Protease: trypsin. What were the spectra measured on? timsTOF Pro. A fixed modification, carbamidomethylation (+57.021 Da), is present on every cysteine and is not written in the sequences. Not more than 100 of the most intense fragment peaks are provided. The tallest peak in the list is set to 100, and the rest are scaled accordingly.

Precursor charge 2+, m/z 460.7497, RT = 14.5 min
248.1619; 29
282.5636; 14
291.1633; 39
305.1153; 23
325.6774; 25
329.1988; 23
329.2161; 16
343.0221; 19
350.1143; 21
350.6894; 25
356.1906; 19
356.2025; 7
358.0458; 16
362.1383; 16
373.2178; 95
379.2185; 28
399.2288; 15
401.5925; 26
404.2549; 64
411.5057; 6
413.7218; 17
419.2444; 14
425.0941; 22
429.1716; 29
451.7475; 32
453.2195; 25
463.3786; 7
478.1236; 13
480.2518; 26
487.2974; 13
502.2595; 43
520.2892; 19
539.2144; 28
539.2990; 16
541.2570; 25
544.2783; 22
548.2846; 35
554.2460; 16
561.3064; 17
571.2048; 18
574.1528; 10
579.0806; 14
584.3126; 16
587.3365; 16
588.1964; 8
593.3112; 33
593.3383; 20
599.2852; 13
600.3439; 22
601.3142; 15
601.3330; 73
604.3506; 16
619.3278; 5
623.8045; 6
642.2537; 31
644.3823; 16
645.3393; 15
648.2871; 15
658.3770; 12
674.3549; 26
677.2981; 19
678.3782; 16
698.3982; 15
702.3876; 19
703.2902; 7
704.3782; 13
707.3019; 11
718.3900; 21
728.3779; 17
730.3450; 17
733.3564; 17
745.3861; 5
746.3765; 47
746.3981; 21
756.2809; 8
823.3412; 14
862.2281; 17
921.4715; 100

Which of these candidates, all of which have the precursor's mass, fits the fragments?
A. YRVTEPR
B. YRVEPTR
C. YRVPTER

Answer: B

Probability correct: 0.99
What each peak is:
ion	m/z
y3-17	356.1906
y3	373.2178
y6^2+	379.2185
b3	419.2444
precursor-18^2+	451.7475
y4	502.2595
a4	520.2892
b4	548.2846
y5-17	584.3126
y5	601.3330
b5	645.3393
a6	718.3900
b6-18	728.3779
b6	746.3765